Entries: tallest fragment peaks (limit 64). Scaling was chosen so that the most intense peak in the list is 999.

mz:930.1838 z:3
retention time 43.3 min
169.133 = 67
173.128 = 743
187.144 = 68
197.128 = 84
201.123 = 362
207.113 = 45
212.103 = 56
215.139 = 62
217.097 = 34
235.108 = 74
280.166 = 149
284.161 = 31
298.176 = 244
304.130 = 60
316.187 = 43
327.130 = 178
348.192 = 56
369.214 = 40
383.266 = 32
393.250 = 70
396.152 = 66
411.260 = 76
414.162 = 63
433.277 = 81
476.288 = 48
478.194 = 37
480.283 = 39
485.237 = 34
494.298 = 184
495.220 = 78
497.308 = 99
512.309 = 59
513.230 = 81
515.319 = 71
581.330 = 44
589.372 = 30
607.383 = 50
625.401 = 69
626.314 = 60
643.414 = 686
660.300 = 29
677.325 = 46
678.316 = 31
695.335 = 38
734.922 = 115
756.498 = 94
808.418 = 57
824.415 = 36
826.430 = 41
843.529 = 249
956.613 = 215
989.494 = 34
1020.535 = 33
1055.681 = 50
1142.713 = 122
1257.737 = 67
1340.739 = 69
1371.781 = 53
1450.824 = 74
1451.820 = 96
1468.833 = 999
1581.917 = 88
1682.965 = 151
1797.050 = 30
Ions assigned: {"433.277": "y4", "643.414": "y6 +PI", "756.498": "y7 +L", "843.529": "y8 +S", "956.613": "y9 +I", "1055.681": "y10 +V", "1142.713": "y11 +S", "1257.737": "y12 +D", "1371.781": "y13 +N", "1468.833": "y14 +P", "734.922": "y14²⁺", "1581.917": "y15 +I", "1682.965": "y16 +T", "201.123": "b2 +TV", "348.192": "b3 +F", "625.401": "y6-H2O", "1450.824": "y14-H2O", "1451.820": "y14-NH3", "173.128": "a2", "169.133": "PV-CO internal", "187.144": "TI-CO internal", "197.128": "PV internal", "207.113": "FS-CO internal", "212.103": "PN internal", "215.139": "TI internal", "217.097": "FS-H2O internal", "235.108": "FS internal", "280.166": "PVT-H2O internal", "284.161": "SPV internal", "298.176": "PVT internal", "316.187": "TIT internal", "327.130": "PND internal", "369.214": "PIGT internal", "411.260": "PVTI internal", "414.162": "PNDS internal", "497.308": "PIGTK internal", "512.309": "PVTIT internal", "513.230": "PNDSV internal", "626.314": "PNDSVI internal"}
Match: TVFSSSSPVTITIPNDSVISLPIGTKK
Confidence in the match: 0.99
Calculated mass: 2787.5270 Da; Error: +0.9 ppm; Intensity explained: 82%; Cleavages seen: 14 of 26; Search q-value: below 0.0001; Organism: Flavobacterium johnsoniae; Neutral mass: 2787.530 Da; Order not fixed by the main ion series: T1-V2, S4-I11, P22-I23, G24-K27

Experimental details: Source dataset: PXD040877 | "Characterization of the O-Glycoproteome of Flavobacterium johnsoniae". Sampled organism(s): Flavobacterium johnsoniae UW101. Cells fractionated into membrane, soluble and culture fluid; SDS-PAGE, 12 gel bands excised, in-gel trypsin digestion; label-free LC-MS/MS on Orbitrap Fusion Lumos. Digested with trypsin. The mass spectrometer used for acquisition was Orbitrap Fusion Lumos.